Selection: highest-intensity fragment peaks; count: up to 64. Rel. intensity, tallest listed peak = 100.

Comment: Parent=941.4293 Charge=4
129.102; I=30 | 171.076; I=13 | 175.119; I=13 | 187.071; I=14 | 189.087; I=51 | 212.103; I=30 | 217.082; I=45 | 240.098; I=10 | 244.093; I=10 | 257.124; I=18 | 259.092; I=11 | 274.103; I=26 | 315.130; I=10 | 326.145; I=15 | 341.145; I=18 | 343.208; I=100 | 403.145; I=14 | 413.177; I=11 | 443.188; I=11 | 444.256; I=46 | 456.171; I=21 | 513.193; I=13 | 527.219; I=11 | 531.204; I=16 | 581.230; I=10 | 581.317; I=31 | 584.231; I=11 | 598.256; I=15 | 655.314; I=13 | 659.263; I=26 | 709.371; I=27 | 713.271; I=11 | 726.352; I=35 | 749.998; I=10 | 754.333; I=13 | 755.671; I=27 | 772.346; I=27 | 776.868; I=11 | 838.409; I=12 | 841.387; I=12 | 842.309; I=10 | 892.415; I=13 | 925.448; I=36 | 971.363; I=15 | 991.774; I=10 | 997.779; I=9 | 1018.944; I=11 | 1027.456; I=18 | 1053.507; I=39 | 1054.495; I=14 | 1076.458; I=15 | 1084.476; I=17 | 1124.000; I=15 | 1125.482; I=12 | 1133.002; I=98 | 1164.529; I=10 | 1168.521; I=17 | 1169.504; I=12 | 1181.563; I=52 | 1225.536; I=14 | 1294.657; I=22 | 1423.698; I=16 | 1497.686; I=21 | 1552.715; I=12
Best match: SEGEQQLKPNNSNAPNEDQEEEIQQSEQHTPAR selected as M+1
Conf.: highly likely
Theoretical neutral mass: 3760.6797 Da; Bonds covered: 24 of 32; Source protein: Transmembrane protein 31 (TMEM31, Q5JXX7); Residues: 7-39; Protein's organism: Homo sapiens; Order taken from the database: S1-E2, K8-S12, E17-Q19, P31-A32
Ions assigned:
* 175.119 = y1 +R
* 343.208 = y3 +PA
* 444.256 = y4 +T
* 581.317 = y5 +H
* 709.371 = y6 +Q
* 838.409 = y7 +E
* 925.448 = y8 +S
* 1053.507 = y9 +Q
* 1181.563 = y10 +Q
* 1294.657 = y11 +I
* 1423.698 = y12 +E
* 776.868 = y13++ +E
* 841.387 = y14++ +E
* 1027.456 = y17++ +EDQ
* 1084.476 = y18++ +N
* 1133.002 = y19++ +P
* 755.671 = y19+++
* 1168.521 = y20++ +A
* 1225.536 = y21++ +N
* 217.082 = b2 +SE
* 274.103 = b3 +G
* 403.145 = b4 +E
* 531.204 = b5 +Q
* 659.263 = b6 +Q
* 772.346 = b7 +L
* 1497.686 = b14
* 1164.529 = y10-NH3
* 1018.944 = y17-NH3++
* 1124.000 = y19-H2O++
* 513.193 = b5-H2O
* 754.333 = b7-H2O
* 189.087 = a2
* 187.071 = internal EG
* 212.103 = internal PN
* 244.093 = internal NE
* 257.124 = internal QQ
* 259.092 = internal EE
* 315.130 = internal GEQ
* 326.145 = internal PNN
* 341.145 = internal PNE
* 413.177 = internal PNNS
* 443.188 = internal GEQQ
* 456.171 = internal PNED
* 527.219 = internal PNNSN
* 584.231 = internal PNEDQ
* 598.256 = internal PNNSNA
* 713.271 = internal PNEDQE

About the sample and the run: organism=Homo sapiens. Sample conditions: clinical group: histologically normal; time: adult; material: testis; extract: basic reversed-phase peptide fractionation; method: basic reversed-phase fractionation, LTQ Orbitrap Elite; fraction: 09. Digestion enzyme: trypsin. The technique used to fragment the peptides was HCD.